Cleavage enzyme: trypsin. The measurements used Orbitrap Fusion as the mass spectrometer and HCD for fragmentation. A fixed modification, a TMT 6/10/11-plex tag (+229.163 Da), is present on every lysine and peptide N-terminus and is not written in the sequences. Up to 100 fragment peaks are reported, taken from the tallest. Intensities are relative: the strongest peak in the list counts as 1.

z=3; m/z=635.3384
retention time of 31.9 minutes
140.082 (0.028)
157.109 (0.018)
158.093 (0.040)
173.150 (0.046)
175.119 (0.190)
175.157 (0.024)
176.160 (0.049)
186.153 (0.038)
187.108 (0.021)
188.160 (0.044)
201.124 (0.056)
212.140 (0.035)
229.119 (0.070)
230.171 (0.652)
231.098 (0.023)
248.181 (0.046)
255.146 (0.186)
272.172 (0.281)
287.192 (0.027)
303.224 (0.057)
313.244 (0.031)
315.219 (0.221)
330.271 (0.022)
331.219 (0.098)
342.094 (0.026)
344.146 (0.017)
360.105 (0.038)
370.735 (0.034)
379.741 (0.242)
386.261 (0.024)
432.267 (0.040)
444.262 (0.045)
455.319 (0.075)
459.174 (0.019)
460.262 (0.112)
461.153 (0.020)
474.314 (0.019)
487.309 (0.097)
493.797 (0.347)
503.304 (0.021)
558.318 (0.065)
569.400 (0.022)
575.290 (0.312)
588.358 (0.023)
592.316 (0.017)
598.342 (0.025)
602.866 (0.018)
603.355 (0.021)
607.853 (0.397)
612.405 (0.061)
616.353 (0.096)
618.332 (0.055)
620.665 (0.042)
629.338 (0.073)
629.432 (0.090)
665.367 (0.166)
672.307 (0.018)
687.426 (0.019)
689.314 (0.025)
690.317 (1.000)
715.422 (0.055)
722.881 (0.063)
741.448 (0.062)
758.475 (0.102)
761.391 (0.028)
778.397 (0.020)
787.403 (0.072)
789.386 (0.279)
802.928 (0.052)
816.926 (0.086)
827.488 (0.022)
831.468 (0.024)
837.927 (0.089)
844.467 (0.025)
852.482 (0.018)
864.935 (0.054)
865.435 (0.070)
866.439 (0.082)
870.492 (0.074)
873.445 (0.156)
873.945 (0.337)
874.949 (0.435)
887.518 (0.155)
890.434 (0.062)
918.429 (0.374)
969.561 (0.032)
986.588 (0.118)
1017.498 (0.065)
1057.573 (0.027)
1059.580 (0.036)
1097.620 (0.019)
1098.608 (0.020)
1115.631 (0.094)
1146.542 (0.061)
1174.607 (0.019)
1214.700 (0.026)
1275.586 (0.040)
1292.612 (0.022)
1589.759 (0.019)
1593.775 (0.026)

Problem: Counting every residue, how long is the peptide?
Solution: Number of residues: 12.

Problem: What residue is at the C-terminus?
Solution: Arginine, symbol R.

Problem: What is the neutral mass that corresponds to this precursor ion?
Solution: Result 1902.993 Da; calc: (m/z − 1.00728) × 3.

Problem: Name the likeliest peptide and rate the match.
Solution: TEDDVEVEEKPR 0.99

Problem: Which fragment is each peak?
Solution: [(157.109, "y1-H2O"), (158.093, "y1-NH3"), (175.119, "y1"), (201.124, "VE-CO internal"), (229.119, "VE internal"), (230.171, "cleaved tag"), (255.146, "y2-NH3"), (272.172, "y2"), (303.224, "a1"), (315.219, "y3++"), (331.219, "b1"), (342.094, "EDD-H2O internal"), (344.146, "DVE internal"), (360.105, "EDD internal"), (370.735, "y4-H2O++"), (379.741, "y4++"), (432.267, "a2"), (444.262, "y5++"), (455.319, "KP internal"), (459.174, "EDDV internal"), (460.262, "b2"), (487.309, "EK internal"), (493.797, "y6++"), (558.318, "y7++"), (575.290, "b3"), (598.342, "EEK-H2O internal"), (607.853, "y8++"), (612.405, "y3-NH3"), (616.353, "EEK internal"), (629.338, "precursor-H2O+++"), (629.432, "y3"), (665.367, "y9++"), (672.307, "b4-H2O"), (690.317, "b4"), (715.422, "VEEK internal"), (722.881, "y10++"), (741.448, "y4-NH3"), (758.475, "y4"), (761.391, "a5"), (778.397, "y11-H2O++"), (787.403, "y11++"), (789.386, "b5"), (816.926, "b10++"), (870.492, "y5-NH3"), (887.518, "y5"), (890.434, "a6"), (918.429, "b6"), (969.561, "y6-NH3"), (986.588, "y6"), (1017.498, "b7"), (1097.620, "y7-H2O"), (1098.608, "y7-NH3"), (1115.631, "y7"), (1146.542, "b8"), (1214.700, "y8"), (1275.586, "b9")]

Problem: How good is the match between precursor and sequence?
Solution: From the calculated m/z, 635.3386, an error of -0.3 ppm follows.

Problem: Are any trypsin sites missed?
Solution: The peptide contains none.

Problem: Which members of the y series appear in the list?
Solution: y1, y2, y3, y4, y5, y6, y7, y8, y9, y10 and y11.